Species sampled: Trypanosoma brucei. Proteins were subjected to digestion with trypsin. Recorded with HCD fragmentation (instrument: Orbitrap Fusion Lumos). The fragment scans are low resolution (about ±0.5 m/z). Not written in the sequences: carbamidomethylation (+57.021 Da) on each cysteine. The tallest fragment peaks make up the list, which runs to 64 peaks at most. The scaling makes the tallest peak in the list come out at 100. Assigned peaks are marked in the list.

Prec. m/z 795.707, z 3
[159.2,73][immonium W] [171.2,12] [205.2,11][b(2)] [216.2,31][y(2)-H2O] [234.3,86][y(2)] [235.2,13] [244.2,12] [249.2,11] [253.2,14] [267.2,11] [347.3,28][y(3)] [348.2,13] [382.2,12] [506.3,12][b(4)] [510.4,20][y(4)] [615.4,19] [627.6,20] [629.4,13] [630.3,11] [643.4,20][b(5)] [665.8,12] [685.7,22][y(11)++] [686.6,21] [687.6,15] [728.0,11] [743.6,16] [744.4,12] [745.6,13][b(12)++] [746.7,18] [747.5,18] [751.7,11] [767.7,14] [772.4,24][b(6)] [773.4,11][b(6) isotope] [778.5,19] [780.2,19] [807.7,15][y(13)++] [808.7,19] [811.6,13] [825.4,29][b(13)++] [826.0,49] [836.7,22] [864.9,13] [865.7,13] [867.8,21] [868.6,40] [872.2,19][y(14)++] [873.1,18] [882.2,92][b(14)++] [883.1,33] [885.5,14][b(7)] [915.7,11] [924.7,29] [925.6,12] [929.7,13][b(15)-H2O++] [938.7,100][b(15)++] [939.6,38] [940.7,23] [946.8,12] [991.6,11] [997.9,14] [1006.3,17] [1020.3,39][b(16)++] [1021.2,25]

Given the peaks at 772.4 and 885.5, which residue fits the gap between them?
A difference of 113.1 is observed; it matches leucine or isoleucine (L/I), residue mass 113.1.

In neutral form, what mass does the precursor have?
The expression (m/z − 1.00728) × 3 evaluates to 2384.099 Da.

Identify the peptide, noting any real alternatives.
FGWDHEIMSDRDCLLYLSK
Conf.: firm, 99%

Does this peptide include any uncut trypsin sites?
Missed after R11; count 1.